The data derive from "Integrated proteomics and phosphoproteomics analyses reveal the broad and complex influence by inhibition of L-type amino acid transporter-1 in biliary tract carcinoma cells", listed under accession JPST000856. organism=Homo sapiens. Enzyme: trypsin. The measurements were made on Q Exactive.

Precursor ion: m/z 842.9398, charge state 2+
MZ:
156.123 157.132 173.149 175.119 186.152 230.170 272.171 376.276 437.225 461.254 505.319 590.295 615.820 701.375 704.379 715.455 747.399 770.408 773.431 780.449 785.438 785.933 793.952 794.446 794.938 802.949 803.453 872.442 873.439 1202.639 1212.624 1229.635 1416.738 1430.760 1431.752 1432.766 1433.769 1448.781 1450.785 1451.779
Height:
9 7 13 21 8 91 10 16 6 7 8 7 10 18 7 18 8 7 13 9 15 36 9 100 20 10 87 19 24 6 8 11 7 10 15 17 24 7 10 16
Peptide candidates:
* [TMT6plex]-GSSERGS[Phospho]PIEK[TMT6plex] (confidence 90%)
Modified residues: a TMT 6/10/11-plex tag on the N-terminus, phosphorylation on S7 and a TMT 6/10/11-plex tag on K11
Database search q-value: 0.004
Protein match: Zinc finger transcription factor Trps1 (TRPS1, Q9UHF7)
Residues: 1060-1070
Observed mass: 1683.865 Da
Stretches of unproven order: G1-S3, R5-S7, P8-I9
Marked peaks: tag ion = 230.170, y1 = 376.276, b3 = 461.254, y2 = 505.319, b4 = 590.295, y4 = 715.455, parent-98^2+ = 793.952, b7-98 = 872.442